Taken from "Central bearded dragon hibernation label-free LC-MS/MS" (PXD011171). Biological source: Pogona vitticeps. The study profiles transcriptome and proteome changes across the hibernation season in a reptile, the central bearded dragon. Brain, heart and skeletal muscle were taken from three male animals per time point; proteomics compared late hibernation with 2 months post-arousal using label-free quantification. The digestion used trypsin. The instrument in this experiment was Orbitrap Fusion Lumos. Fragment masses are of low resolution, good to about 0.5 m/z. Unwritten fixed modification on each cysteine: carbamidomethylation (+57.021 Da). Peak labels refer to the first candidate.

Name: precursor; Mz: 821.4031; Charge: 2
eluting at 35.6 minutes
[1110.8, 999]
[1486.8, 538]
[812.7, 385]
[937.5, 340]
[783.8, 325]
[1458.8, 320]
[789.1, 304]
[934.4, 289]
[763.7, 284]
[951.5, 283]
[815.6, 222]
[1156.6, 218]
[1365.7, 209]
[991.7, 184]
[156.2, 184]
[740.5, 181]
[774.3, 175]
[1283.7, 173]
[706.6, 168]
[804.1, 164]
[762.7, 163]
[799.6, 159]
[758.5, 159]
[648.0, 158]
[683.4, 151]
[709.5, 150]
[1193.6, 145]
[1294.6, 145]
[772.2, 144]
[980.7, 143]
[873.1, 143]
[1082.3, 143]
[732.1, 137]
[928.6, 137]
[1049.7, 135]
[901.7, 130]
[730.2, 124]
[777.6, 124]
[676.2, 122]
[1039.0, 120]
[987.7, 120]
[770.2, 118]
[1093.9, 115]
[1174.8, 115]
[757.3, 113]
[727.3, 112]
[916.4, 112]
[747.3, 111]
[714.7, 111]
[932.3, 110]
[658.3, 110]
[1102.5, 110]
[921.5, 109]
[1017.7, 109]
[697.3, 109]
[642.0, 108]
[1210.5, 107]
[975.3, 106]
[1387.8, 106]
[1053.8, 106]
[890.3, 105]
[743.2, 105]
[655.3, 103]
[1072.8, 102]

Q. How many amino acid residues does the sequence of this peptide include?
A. 15 residues in total.

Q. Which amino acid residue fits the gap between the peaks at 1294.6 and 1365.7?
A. The gap comes to 71.1. The residue that fits is alanine (A), residue mass 71.0.

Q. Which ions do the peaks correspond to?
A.
  156.2 y1
  648.0 y12++
  683.4 y13++
  812.7 parent-H2O++
  951.5 y9
  1156.6 b10
  1193.6 y11
  1283.7 b12-NH3
  1294.6 y12
  1365.7 y13
  1387.8 b13
  1458.8 a14
  1486.8 b14

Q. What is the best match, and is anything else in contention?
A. YLATNQPRPDSGSVH
Est. probability: 99%
Other contenders: n/a